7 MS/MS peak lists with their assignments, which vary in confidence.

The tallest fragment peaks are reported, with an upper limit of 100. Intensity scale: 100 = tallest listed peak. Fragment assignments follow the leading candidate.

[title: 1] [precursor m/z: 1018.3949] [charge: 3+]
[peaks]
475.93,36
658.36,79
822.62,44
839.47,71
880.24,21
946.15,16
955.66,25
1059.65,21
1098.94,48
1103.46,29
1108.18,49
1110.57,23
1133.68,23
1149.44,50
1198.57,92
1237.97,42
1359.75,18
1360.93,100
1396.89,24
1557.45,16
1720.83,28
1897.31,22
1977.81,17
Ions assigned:
| m/z | ion |
|---|---|
| 658.36 | y6 |
| 839.47 | b8 |
| 880.24 | b15 2+ |
| 1059.65 | b18 2+ or y17 2+ |
| 1098.94 | y18-H2O 2+ |
| 1103.46 | b10 |
| 1108.18 | y18 2+ or b19-H2O 2+ |
| 1149.44 | b20-H3PO4 2+ or y10-NH3 |
| 1198.57 | b20 2+ |
| 1360.93 | b23 2+ |
| 1396.89 | b24 2+ |
First choice: [+42.0106]-ASLLNANLPS[+79.9663]DEDES[+79.9663]EDDDYDPLADK
Confidence in the match: 45%
Other contenders: [+42.0106]-ASLLNANLPS[+79.9663]DEDESEDDDY[+79.9663]DPLADK [5%]; [+42.0106]-ASLLNANLPSDEDES[+79.9663]EDDDY[+79.9663]DPLADK [5%]
Positional isomers that this scan does not fully resolve.
Measured neutral mass: 3052.163 Da

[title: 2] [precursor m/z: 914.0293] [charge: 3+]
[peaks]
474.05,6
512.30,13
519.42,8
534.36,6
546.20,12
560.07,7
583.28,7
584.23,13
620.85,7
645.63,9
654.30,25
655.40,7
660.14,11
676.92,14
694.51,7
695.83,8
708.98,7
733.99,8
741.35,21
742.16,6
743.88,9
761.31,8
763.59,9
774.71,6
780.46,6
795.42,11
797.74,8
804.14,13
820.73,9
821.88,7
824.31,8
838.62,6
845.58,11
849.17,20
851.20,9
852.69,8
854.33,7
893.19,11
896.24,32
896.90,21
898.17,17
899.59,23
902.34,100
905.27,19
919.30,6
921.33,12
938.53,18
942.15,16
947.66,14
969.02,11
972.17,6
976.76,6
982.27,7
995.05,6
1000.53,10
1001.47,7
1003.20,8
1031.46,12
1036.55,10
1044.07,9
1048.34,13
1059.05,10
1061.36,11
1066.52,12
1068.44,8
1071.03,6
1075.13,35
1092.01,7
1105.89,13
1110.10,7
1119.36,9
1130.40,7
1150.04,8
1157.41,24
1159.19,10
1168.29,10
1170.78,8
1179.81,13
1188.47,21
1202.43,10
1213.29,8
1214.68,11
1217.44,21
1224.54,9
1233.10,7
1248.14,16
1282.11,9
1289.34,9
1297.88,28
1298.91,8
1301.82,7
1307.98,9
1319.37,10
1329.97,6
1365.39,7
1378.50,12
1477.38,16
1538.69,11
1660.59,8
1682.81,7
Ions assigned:
| m/z | ion |
|---|---|
| 512.30 | y4 |
| 583.28 | y5 |
| 654.30 | y6 |
| 655.40 | y6 M+1 |
| 741.35 | y7 |
| 742.16 | y7 M+1 |
| 797.74 | y16 2+ |
| 921.33 | b17 2+ |
| 995.05 | b20-H3PO4 2+ |
| 1000.53 | y10 or b19 2+ |
| 1044.07 | b20 2+ |
| 1048.34 | b10-H3PO4 |
| 1061.36 | a9 |
| 1075.13 | y21 2+ |
| 1119.36 | b11-H3PO4 or y23-H3PO4 2+ |
| 1168.29 | y23 2+ |
| 1188.47 | b23 2+ |
| 1202.43 | y12 |
| 1217.44 | b11 |
| 1538.69 | b14 |
First choice: NYQADTS[+79.9663]NDGAYSATTTSASAAM[+15.9949]AM[+15.9949]K
Confidence in the match: 45%
Other contenders: NYQADT[+79.9663]SNDGAYSATTTSASAAM[+15.9949]AM[+15.9949]K [40%]
Positional isomers that this scan does not fully resolve.
Measured neutral mass: 2739.066 Da

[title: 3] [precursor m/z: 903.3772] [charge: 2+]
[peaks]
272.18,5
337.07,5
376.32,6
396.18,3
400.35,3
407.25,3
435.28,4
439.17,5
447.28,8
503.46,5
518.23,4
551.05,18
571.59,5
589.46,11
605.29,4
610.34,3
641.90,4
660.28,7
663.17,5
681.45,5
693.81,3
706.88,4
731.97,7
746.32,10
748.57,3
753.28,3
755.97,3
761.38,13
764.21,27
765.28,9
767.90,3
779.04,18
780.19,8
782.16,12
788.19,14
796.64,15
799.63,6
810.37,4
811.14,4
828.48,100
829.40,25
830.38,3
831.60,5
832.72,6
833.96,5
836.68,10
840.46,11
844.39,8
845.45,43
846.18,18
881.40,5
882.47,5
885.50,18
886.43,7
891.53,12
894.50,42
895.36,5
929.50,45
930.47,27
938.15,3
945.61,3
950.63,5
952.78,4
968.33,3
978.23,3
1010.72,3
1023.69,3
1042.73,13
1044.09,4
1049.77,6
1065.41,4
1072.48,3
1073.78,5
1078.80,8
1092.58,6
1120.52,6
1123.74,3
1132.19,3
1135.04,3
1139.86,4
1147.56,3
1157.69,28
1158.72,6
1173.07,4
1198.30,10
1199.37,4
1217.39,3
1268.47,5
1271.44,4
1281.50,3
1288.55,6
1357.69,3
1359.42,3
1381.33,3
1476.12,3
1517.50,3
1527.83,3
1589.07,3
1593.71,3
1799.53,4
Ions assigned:
| m/z | ion |
|---|---|
| 272.18 | y2-NH3 |
| 376.32 | y3 |
| 447.28 | y4 |
| 589.46 | y6 |
| 660.28 | y7 |
| 746.32 | b7-H2O |
| 764.21 | b7 |
| 765.28 | b7 M+1 |
| 828.48 | y9 |
| 829.40 | y9 M+1 |
| 894.50 | prec-H2O 2+ |
| 929.50 | y10 |
| 930.47 | y10 M+1 |
| 1042.73 | y11 |
| 1157.69 | y12 |
| 1158.72 | y12 M+1 |
| 1288.55 | b13 |
| 1357.69 | y14 |
First choice: S[+79.9663]S[+79.9663]GGSIDLTPAAAAASNR
Confidence in the match: 65%
Other contenders: S[+79.9663]SGGS[+79.9663]IDLTPAAAAASNR [25%]; SS[+79.9663]GGS[+79.9663]IDLTPAAAAASNR [10%]
Positional isomers that this scan does not fully resolve.
Measured neutral mass: 1804.740 Da

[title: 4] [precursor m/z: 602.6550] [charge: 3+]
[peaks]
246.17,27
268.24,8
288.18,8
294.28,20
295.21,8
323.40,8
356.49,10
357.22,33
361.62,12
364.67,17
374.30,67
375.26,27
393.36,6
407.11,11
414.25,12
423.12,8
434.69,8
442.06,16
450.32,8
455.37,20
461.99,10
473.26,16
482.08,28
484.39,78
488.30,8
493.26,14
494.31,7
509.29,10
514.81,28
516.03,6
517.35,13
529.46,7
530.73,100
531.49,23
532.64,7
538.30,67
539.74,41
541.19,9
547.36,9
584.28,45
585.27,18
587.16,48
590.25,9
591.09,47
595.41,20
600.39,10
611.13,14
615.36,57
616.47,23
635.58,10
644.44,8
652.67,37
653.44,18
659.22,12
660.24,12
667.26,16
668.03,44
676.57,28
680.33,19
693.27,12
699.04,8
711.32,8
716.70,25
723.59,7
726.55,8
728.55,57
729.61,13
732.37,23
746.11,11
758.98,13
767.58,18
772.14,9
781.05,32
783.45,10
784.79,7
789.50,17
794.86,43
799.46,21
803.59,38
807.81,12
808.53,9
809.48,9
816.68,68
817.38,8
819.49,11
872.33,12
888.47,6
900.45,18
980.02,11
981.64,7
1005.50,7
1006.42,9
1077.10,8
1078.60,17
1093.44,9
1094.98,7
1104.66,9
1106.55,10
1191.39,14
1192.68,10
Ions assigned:
| m/z | ion |
|---|---|
| 246.17 | y2 |
| 288.18 | b3 |
| 357.22 | b4-H3PO4 or y3-NH3 |
| 374.30 | y3 |
| 455.37 | b9-H3PO4 2+ or b4 |
| 484.39 | y4-H2O |
| 514.81 | y9 2+ |
| 530.73 | b10-H2O 2+ |
| 539.74 | b10 2+ |
| 547.36 | b11-H3PO4 2+ |
| 615.36 | y5 |
| 616.47 | y5 M+1 |
| 652.67 | b12 2+ |
| 668.03 | b13-H3PO4 2+ |
| 676.57 | y12 2+ |
| 728.55 | y6 |
| 729.61 | y6 M+1 |
| 767.58 | b15-H3PO4 2+ |
| 781.05 | b14 2+ |
| 799.46 | y7 |
| 803.59 | y14 2+ |
| 808.53 | b8-H3PO4 |
| 816.68 | b15 2+ |
| 888.47 | b8-H2O |
| 900.45 | y8 |
| 1078.60 | b10 |
First choice: SLSS[+79.9663]PLLQTALLQQAR
Confidence in the match: 75%
Other contenders: SLS[+79.9663]SPLLQTALLQQAR [15%]; SLSSPLLQT[+79.9663]ALLQQAR [5%]; S[+79.9663]LSSPLLQTALLQQAR [5%]
Positional isomers that this scan does not fully resolve.
Measured neutral mass: 1804.943 Da

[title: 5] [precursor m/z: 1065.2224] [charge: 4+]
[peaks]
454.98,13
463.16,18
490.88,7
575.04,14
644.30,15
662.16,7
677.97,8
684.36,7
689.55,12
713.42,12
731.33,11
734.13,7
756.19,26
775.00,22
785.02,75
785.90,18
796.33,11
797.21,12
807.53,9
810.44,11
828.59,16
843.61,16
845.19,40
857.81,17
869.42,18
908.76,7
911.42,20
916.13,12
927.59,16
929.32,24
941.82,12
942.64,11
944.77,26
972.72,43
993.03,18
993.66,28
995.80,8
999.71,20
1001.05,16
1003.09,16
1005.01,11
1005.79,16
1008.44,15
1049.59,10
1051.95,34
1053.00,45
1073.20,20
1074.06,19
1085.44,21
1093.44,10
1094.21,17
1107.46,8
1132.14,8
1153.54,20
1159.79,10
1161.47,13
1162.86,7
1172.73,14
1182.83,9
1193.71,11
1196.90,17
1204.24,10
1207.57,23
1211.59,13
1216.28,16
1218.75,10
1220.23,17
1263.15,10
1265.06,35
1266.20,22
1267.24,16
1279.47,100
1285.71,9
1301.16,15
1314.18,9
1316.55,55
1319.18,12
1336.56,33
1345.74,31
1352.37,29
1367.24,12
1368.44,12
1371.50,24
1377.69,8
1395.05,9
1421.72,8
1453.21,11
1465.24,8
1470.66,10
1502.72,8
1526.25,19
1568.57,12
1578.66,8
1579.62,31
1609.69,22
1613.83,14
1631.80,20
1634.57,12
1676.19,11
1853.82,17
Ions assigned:
| m/z | ion |
|---|---|
| 644.30 | b6-H3PO4 |
| 662.16 | y6-H2O |
| 677.97 | b12 2+ |
| 731.33 | b7-H3PO4 |
| 785.02 | y14 2+ |
| 845.19 | b8-H3PO4 |
| 1093.44 | b10-H2O |
| 1153.54 | b21 2+ |
| 1193.71 | y11 |
| 1211.59 | b23-H3PO4 2+ |
| 1218.75 | y23-H3PO4 2+ |
| 1301.16 | b24-H2O 2+ |
| 1316.55 | y24 2+ |
| 1336.56 | b12-H2O or b25-H2O 2+ |
| 1345.74 | b25 2+ |
| 1470.66 | y14-H3PO4 |
| 1568.57 | y14 |
| 1609.69 | y30 2+ or b15-H2O |
| 1853.82 | y17 or b17 |
First choice: S[+79.9663]M[+15.9949]SLQVSNPADQATTPEPEPEVDVAPT[+79.9663]PTIAEVDAAFEK
Confidence in the match: 35%
Other contenders: SM[+15.9949]SLQVS[+79.9663]NPADQATTPEPEPEVDVAPT[+79.9663]PTIAEVDAAFEK [15%]; S[+79.9663]M[+15.9949]SLQVSNPADQATTPEPEPEVDVAPTPT[+79.9663]IAEVDAAFEK [10%]; SM[+15.9949]S[+79.9663]LQVSNPADQATTPEPEPEVDVAPT[+79.9663]PTIAEVDAAFEK [10%]
Positional isomers that this scan does not fully resolve.
Measured neutral mass: 4256.860 Da

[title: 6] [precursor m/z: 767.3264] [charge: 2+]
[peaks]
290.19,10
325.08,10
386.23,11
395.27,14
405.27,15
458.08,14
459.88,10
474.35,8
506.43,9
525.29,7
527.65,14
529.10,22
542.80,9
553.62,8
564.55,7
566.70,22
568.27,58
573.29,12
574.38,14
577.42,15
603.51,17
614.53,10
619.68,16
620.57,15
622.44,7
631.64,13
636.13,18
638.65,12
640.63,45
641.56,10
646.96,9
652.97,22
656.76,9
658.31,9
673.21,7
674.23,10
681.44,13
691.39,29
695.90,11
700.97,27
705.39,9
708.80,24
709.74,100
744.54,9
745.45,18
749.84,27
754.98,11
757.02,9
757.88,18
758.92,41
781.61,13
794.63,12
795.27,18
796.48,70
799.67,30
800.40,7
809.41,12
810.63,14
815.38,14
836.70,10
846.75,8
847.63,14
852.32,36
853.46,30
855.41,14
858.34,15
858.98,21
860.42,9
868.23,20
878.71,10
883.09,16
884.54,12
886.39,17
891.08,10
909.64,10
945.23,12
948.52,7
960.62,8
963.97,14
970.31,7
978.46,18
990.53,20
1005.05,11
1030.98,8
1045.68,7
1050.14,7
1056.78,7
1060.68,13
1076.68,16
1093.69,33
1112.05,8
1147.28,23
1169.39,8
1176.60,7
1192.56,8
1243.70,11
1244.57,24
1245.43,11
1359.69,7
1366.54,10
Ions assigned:
| m/z | ion |
|---|---|
| 290.19 | y2 |
| 405.27 | y3 |
| 568.27 | y4 |
| 640.63 | y11-H3PO4 2+ or b7-H3PO4 |
| 681.44 | y5 |
| 796.48 | y6 |
| 909.64 | y7 |
| 948.52 | b9-H2O |
| 978.46 | y8-H3PO4 |
| 1076.68 | y8 |
| 1093.69 | y9-H3PO4 |
| 1192.56 | y10-H3PO4 |
| 1244.57 | b11 |
| 1245.43 | b11 M+1 |
First choice: VGSVDS[+79.9663]LDLYDDR
Confidence in the match: 95%
Theoretical neutral mass: 1532.6396 Da
Measured neutral mass: 1532.638 Da

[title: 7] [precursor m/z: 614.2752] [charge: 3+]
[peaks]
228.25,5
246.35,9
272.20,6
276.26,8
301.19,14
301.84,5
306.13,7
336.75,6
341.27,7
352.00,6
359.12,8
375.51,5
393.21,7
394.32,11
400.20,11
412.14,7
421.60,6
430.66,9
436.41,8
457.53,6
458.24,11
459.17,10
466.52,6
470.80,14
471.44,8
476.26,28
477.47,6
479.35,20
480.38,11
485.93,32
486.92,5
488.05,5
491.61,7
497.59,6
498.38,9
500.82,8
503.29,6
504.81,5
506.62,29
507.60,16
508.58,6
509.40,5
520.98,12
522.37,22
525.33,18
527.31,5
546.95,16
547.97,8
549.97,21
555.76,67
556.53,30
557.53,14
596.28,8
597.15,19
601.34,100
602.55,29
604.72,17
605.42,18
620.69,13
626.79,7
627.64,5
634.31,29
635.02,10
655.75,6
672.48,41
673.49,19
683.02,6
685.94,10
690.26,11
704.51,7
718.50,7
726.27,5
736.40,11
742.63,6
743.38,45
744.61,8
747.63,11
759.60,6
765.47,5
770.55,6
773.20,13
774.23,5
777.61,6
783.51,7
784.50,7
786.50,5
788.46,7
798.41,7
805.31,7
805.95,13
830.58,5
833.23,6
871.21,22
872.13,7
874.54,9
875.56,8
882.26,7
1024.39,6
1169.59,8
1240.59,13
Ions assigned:
| m/z | ion |
|---|---|
| 276.26 | y2 |
| 301.19 | y5 2+ |
| 306.13 | b3 |
| 393.21 | b4 |
| 485.93 | y9 2+ or b9 2+ |
| 500.82 | b10-H3PO4 2+ |
| 549.97 | b10 2+ |
| 601.34 | y5 |
| 620.69 | b12 2+ or b13-H3PO4 2+ |
| 634.31 | y12 2+ |
| 672.48 | y6 |
| 673.49 | y6 M+1 |
| 743.38 | y7 |
| 773.20 | b8-H3PO4 |
| 774.23 | b8-H3PO4 M+1 |
| 783.51 | b15 2+ |
| 871.21 | b8 |
| 872.13 | b8 M+1 |
| 1169.59 | b11 |
| 1240.59 | b12 |
First choice: SAM[+15.9949]ST[+79.9663]PAEVQAAPLDTR
Confidence in the match: 75%
Other contenders: SAM[+15.9949]S[+79.9663]TPAEVQAAPLDTR [15%]
Positional isomers that this scan does not fully resolve.
Measured neutral mass: 1839.804 Da

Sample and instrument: Phosphopeptide-enriched digests of Chlamydomonas cells analysed by LC-MS/MS on an LTQ Orbitrap. The peptides come from proteins digested with trypsin. MS instrument: LTQ Orbitrap. MS2 resolution: low (0.5 m/z tolerance).